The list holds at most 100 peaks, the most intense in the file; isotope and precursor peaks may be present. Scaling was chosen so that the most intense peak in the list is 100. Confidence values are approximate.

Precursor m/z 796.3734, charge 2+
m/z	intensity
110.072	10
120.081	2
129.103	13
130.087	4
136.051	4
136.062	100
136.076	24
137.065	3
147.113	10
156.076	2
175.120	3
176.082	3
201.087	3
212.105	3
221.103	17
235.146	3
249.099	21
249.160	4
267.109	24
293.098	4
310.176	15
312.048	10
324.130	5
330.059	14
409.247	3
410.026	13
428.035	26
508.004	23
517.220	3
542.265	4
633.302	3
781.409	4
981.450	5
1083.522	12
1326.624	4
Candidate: EHGPNFEATAEVYK (highly likely)
PTMs: none
Elemental formula: C71H102N18O24
Calculated mass: 1590.7314 Da
Share of listed intensity explained: 34%
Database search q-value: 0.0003
Precursor neutral mass: 1590.732 Da
Order not shown by the fragments: E1-H2, P4-E7, A8-E11
Labelled peaks: 267.109 (b2); 136.076 (imm. Y); 249.099 (b2-H2O); 310.176 (y2); 129.103 (y1-H2O); 147.113 (y1); 110.072 (imm. H); 324.130 (b3); 130.087 (y1-NH3); 781.409 (y7); 409.247 (y3); 517.220 (b5-H2O); 120.081 (imm. F)

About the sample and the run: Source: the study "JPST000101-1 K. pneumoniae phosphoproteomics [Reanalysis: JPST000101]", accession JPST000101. Taxon: Klebsiella pneumoniae. Cleaved with trypsin. Instrument: TripleTOF 5600.